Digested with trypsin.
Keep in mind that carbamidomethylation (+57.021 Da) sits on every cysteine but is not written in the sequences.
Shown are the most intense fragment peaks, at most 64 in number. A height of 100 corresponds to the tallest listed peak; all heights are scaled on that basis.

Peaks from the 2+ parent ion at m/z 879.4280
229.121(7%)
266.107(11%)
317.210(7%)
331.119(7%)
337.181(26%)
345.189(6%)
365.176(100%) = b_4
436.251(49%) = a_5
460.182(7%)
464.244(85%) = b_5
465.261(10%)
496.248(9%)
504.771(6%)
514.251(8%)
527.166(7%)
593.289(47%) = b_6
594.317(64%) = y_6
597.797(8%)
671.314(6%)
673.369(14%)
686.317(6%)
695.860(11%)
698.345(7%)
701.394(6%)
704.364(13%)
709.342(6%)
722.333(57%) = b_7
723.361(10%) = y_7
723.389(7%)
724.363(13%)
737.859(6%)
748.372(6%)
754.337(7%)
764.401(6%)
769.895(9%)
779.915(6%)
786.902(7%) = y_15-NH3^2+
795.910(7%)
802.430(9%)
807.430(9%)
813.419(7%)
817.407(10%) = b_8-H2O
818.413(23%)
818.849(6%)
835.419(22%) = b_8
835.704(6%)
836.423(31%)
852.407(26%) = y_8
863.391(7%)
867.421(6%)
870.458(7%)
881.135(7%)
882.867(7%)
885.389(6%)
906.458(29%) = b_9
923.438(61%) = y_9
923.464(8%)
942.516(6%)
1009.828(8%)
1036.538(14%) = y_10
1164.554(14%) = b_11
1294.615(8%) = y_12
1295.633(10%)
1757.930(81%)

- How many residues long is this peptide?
  Residues: 17.

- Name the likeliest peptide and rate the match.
  1. [-17.0265]-QGPVVEELAEEGYAVGK [99%]

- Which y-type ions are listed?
  y6, y7, y8, y9, y10 and y12.

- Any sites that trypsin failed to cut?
  Missed cleavages: none.

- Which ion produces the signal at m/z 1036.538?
  Assignment for m/z 1036.538: y_10, i.e. the last 10 residues (LAEEGYAVGK), charge 1+.

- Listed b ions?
  b4, b5, b6, b7, b8, b9 and b11.